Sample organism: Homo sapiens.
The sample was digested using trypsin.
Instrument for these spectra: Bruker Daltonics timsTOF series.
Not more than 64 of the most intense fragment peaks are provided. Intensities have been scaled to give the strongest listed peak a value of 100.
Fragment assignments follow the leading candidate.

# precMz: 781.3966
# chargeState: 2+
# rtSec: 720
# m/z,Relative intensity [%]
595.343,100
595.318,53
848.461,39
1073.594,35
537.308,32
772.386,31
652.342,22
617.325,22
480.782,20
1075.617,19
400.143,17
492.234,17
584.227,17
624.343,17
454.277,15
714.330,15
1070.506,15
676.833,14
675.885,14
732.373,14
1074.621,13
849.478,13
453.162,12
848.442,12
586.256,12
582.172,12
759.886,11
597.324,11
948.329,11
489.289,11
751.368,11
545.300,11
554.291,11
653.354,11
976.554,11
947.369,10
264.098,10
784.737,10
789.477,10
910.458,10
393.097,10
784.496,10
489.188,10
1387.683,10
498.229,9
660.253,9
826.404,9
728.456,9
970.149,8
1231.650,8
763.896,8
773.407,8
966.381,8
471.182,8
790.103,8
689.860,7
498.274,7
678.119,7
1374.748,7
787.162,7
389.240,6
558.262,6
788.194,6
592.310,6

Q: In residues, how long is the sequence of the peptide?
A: The peptide has 15 residues.

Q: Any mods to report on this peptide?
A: Modifications to report: none.

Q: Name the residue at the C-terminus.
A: Arginine (R).

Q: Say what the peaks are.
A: 498.27 -> y4 | 595.32 -> y5 +P | 652.34 -> y6 +G | 848.46 -> y8 +PV | 976.55 -> y9 +K | 1073.59 -> y10 +P | 537.31 -> y10++ | 624.34 -> y12++ +SS | 489.19 -> b5 | 586.26 -> b6 +P | 714.33 -> b7 +K | 910.46 -> b9 +PV | 1387.68 -> b14 | 471.18 -> b5-H2O | 772.39 -> prec-H2O++

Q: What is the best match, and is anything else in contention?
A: ANESSPKPVGPPPER (firm)

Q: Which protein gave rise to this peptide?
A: Allograft inflammatory factor 1-like (AIF1L, Q9BQI0), residues 130 to 144.